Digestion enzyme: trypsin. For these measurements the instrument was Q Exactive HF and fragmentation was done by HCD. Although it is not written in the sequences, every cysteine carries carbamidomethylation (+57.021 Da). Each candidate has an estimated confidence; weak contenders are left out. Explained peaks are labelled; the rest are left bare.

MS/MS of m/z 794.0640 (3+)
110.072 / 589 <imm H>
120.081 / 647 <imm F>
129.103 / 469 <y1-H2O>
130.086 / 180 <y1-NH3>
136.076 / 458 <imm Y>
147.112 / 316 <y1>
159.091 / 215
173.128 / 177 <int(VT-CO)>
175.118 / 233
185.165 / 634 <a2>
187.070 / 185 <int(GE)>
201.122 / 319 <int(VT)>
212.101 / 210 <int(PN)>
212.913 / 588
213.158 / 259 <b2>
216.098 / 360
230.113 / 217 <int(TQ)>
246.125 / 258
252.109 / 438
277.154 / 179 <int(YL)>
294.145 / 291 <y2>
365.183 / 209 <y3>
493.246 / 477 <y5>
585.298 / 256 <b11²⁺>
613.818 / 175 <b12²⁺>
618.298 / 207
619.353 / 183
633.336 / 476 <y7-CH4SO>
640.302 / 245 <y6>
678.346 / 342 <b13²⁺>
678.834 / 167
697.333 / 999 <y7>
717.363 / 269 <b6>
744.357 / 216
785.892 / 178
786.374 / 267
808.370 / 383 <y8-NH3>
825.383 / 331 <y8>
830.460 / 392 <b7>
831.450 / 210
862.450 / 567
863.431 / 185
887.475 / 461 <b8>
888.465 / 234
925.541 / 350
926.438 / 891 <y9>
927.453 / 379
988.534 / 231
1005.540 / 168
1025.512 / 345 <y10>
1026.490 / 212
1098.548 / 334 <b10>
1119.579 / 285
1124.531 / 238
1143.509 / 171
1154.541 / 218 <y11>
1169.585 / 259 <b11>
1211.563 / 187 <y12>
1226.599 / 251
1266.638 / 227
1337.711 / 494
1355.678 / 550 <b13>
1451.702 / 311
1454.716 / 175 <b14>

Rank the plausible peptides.
VIGFHYLGPNAGEVTQGFGAAM(+15.99)K - very high

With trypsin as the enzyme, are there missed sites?
Count: 0.

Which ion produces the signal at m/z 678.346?
The annotation at m/z 678.346 is b13²⁺, which stands for the first 13 residues (VIGFHYLGPNAGE), charge 2+.

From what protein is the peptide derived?
thioredoxin-disulfide reductase (NADPH) (txnrd3, A0A8M1PCD1), residues 538 to 560.

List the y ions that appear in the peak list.
y1, y2, y3, y5, y6, y7, y8, y9, y10, y11 and y12.